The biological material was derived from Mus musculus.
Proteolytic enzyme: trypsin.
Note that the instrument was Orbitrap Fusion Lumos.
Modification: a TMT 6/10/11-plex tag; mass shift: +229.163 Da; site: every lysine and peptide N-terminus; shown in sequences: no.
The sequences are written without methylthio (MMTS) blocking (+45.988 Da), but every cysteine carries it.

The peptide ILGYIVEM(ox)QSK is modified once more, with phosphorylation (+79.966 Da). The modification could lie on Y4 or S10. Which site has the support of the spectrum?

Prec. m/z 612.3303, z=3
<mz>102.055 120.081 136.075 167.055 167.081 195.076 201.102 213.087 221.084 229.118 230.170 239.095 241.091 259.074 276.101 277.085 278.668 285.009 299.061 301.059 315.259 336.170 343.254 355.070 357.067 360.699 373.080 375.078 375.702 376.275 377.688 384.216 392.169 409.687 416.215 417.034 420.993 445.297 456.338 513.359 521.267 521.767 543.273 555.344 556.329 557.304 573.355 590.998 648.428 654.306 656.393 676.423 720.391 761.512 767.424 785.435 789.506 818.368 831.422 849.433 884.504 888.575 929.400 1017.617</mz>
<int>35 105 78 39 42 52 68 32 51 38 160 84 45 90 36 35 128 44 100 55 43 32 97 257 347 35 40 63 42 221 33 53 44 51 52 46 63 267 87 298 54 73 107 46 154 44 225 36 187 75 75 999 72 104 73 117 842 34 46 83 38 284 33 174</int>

The site is S10, that is, ILGYIVEM(ox)QS(ph)K. S10 fits b4 at 676.423, b5 at 789.506 and b6 at 888.575; the alternative, Y4, fails to.

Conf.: 99%
Peak labels:
* 376.275 = y1
* 543.273 = y2
* 336.170 = y3^2+
* 818.368 = y4
* 409.687 = y4^2+
* 343.254 = b1
* 456.338 = b2
* 513.359 = b3
* 676.423 = b4
* 789.506 = b5
* 888.575 = b6
* 1017.617 = b7
* 445.297 = y2-H3PO4
* 573.355 = y3-H3PO4
* 654.306 = y3-NH3
* 720.391 = y4-H3PO4
* 360.699 = y4-H3PO4^2+
* 377.688 = y4-CH4SO^2+
* 849.433 = y5-H3PO4
* 929.400 = y5-H2O
* 315.259 = a1
* 648.428 = a4
* 761.512 = a5
* 590.998 = p-CH4SO^3+
* 229.118 = int VE
* 259.074 = int EM(ox)-H2O
* 276.101 = int M(ox)Q
* 277.085 = int EM(ox)
* 102.055 = E immonium
* 136.075 = Y immonium
* 230.170 = whole tag